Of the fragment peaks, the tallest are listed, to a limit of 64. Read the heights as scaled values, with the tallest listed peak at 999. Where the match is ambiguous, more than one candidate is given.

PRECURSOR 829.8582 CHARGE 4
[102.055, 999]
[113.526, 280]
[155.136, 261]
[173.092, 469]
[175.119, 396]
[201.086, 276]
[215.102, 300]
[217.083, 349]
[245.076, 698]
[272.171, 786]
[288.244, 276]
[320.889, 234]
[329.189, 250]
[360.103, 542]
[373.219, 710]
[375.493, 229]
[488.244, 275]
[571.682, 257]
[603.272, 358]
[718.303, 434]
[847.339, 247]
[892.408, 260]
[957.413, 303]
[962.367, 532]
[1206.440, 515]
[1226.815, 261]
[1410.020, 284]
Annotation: y(1) at 175.119 | y(2) at 272.171 | y(3) at 373.219 | y(4) at 488.244 | y(5) at 603.272 | y(6) at 718.303 | y(7) at 847.339 | y(8) at 962.367 | y(10) at 1206.440 | b(2) at 201.086 | b(18)(2+) at 892.408 | a(1) at 102.055 | a(2) at 173.092 | int VD at 215.102 | int DT at 217.083 | int DE at 245.076 | int DED at 360.103
Candidates:
* EATAEEIEHGHAHGASGVEVVDEDEDDDTPR: 0.90
Modified residues: none
Molecular formula: C134H202N40O59
Mass error: +0.0 ppm
Cleavages seen: 11 of 30
Precursor neutral mass: 3315.404 Da
Residues the ladder does not order: E1-A2, T3-V18, E19-V21, D22-E23

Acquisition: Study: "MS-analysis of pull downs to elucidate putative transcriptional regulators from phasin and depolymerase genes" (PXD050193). The sample was obtained from Cupriavidus necator H16. Sample details: strain: Re2058/pCB113 (derived from H16); material: promoter pull-down eluate from crude protein extract; medium: mineral salts medium with canola oil and urea; treatment: promoter DNA pull-down. The protease used was trypsin. Instrument used: Q Exactive HF. Fragments with a clear isotope pattern were recalculated as singly charged ions.